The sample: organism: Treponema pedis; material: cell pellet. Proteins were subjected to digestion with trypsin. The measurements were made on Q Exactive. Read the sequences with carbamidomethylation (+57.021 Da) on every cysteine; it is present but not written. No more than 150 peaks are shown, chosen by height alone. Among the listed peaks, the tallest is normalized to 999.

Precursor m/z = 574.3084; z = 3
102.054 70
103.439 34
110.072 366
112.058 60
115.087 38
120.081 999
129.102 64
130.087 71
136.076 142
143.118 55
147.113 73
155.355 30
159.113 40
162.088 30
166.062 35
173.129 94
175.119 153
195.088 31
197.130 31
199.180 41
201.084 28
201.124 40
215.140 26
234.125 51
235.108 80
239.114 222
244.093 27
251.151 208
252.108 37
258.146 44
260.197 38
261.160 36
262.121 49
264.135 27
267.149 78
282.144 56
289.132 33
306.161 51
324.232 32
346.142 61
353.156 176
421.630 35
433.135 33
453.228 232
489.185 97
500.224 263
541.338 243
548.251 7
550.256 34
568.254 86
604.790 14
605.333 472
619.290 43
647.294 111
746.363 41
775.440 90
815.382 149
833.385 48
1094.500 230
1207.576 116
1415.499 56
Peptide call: THNFFVSLGIPM(ox)TLK - 99%
Chemical formula: C80H125N19O21S
Intensity explained: 62%
Cleavages seen: 10 of 14
From protein: Iron-containing alcohol dehydrogenase (TPE_1963, S5ZP92)
Location: 336-350
Residues whose order the peaks leave open: T1-H2, G9-I10, P11-T13
Fragment matches: imm(H) = 110.072; imm(F) = 120.081; y_1-H2O = 129.102; y_1-NH3 = 130.087; y_1 = 147.113; internal-SL-CO = 173.129; internal-TL-H2O = 197.130; internal-SL = 201.124; internal-TL = 215.140; internal-NF-CO = 234.125; b_2 = 239.114; internal-HN = 252.108; internal-SLG = 258.146; y_2 = 260.197; internal-NF = 262.121; internal-PM(ox)T = 346.142; b_3 = 353.156; b_4 = 500.224; y_5-CH4SO = 541.338; y_5 = 605.333; b_5 = 647.294; b_6 = 746.363; y_7 = 775.440; b_7-H2O = 815.382; b_7 = 833.385